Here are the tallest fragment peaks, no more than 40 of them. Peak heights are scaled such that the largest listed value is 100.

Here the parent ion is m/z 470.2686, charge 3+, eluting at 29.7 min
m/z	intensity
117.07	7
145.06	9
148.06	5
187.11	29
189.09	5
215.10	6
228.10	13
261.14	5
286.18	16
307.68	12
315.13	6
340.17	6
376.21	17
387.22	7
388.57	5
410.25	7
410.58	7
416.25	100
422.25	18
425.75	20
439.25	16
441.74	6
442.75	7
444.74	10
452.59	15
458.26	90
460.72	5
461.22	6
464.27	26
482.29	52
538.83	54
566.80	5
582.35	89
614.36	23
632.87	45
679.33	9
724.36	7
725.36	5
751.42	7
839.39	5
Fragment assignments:
614.36: y6
307.68: y6++
751.42: y7
376.21: y7++
425.75: y8++
482.29: y9++
538.83: y10++
582.35: y11++
388.57: y11+++
632.87: y12++
422.25: y12+++
145.06: b2
228.10: b3-H2O
315.13: b4-H2O
117.07: a2
464.27: p-H2O+++
187.11: int(VS)
189.09: int(ST)
Peptide: GSTSLLVHPVSGVR
Conf.: 0.99
PTMs: none
Calculated monoisotopic mass: 1407.7834 Da
Precursor mass error: +0.4 ppm
Share of listed intensity explained: 56%

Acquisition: Sample details: run type: standard. The technique used to fragment the peptides was HCD. Source: synthetic peptides.